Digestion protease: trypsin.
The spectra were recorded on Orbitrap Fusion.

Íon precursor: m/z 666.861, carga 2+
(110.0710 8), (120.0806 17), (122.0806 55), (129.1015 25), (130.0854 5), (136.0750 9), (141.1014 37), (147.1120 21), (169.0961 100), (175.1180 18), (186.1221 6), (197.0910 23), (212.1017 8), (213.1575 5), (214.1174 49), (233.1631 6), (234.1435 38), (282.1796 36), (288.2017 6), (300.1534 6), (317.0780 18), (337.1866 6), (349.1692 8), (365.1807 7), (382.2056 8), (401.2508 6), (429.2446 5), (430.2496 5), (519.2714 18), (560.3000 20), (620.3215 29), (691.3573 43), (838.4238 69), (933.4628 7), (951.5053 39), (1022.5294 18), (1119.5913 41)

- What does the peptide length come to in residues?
  The peptide has 13 residues.

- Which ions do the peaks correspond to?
  PA internal	169.10
y8	838.42
b2	214.12
y7	691.36
y11	1119.59
y9	951.51
y2	234.14
PA-28 internal	141.10
PAL internal	282.18
y6	620.32
y1-18	129.10
b2-17	197.09
y1	147.11
y11^2+	560.30
y5	519.27
imm F	120.08
NP internal	212.10
y3	349.17
b4	382.21
b4-17	365.18
a2	186.12
PALF internal	429.24
y1-17	130.09

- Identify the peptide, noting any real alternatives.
  VNPALFATGIDSK
Confidence: high, 99%

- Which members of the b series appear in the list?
  b2 and b4.

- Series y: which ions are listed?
  y1, y2, y3, y5, y6, y7, y8, y9 and y11.